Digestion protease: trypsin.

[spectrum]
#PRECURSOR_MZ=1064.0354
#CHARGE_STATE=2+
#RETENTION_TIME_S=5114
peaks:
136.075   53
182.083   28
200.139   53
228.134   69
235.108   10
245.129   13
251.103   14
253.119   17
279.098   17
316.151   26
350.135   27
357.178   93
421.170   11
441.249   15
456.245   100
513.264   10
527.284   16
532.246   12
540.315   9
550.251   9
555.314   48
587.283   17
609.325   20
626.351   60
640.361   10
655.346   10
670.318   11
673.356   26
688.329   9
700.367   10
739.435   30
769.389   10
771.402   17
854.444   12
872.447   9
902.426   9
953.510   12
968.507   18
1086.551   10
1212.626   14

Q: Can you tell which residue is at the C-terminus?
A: The residue is tyrosine (Y).

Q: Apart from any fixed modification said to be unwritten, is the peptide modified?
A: No, nothing to report.

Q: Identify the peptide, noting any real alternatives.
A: NIEVVAINDPFITVDYAAY
Chance of being right: 0.99

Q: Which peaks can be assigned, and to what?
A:
136.08	imm Y
182.08	y1+
200.14	a2+
228.13	b2+
235.11	y2-H2O+
245.13	internal PF
251.10	internal DY-CO
253.12	y2+
279.10	internal DY
316.15	internal TVD
350.14	internal DYA
357.18	b3+
421.17	internal DYAA
456.25	b4+
555.31	b5+
609.33	b6-NH3+
626.35	b6+
673.36	internal PFITVD
739.44	b7+
968.51	b9+
1212.63	b11+

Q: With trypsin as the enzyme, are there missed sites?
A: Zero missed sites.

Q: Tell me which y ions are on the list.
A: y1 and y2.

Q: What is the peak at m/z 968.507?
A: At m/z 968.507: b9+, corresponding to the first 9 residues (NIEVVAIND), charge 1+.